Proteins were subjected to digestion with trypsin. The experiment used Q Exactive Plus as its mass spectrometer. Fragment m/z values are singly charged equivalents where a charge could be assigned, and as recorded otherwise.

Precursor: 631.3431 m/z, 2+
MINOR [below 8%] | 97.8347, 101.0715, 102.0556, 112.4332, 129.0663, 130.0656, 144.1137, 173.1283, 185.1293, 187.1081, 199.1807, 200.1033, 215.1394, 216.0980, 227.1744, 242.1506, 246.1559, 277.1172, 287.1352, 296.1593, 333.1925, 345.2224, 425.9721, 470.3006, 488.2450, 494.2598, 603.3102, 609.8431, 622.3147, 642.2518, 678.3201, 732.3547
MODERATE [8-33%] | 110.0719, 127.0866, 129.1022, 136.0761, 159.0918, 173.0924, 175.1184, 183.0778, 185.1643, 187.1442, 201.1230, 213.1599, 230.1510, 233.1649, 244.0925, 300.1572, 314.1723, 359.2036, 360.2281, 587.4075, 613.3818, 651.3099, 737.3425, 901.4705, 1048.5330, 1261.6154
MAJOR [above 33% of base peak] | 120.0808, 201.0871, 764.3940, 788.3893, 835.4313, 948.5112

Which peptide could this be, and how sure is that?
  EALIALYESPR: very high, 99%

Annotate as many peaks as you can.
y(7): 835.43
y(6): 764.39
y(8): 948.51
b(2): 201.09
y(5): 651.31
b(3): 314.17
y(1): 175.12
immonium Y: 136.08
y(3): 359.20
a(2): 173.09
b(2)-H2O: 183.08
y(4): 488.25
a(1): 102.06
b(3)-H2O: 296.16

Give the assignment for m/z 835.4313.
The ion at m/z 835.4313 is y(7), corresponding to the last 7 residues (ALYESPR), charge 1+.

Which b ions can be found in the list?
b2 and b3.

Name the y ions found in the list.
y1, y3, y4, y5, y6, y7 and y8.